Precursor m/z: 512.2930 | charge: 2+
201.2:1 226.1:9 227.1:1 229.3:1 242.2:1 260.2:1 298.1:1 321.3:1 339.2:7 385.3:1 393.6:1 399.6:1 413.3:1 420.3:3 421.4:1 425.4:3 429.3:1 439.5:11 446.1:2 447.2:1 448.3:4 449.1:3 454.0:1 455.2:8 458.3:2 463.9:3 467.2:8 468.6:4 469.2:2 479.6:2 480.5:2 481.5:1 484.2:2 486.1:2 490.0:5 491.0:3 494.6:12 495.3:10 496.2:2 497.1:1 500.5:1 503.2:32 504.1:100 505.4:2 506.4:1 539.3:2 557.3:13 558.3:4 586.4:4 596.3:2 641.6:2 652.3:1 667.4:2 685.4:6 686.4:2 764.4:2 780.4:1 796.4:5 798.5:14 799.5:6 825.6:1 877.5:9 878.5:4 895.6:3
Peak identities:
* 420.3 = y3
* 557.3 = y4
* 685.4 = y5
* 798.5 = y6
* 463.9 = y7++
* 226.1 = b2
* 339.2 = b3
* 467.2 = b4
* 764.4 = b6
* 877.5 = b7
* 439.5 = b7++
* 667.4 = y5-H2O
* 586.4 = b5-H2O
* 503.2 = precursor-H2O++
* 421.4 = y3 M+1
* 558.3 = y4 M+1
* 686.4 = y5 M+1
* 799.5 = y6 M+1
* 878.5 = b7 M+1
Best candidate: PQLKHC(cam)IK
Estimated confidence: 99%
Runners-up: none
Modifications: carbamidomethylation on C6
Formula: C45H78N14O11S
Intensity explained: 41%
Bond coverage: 7 of 7
Stretches of unproven order: none

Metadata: Sample conditions: run type: standard; material: synthetic tryptic peptide pool. Measured on Orbitrap Fusion ETD (CID). Fragment masses are of low resolution, good to about 0.5 m/z. Sample: chemically synthesised peptides.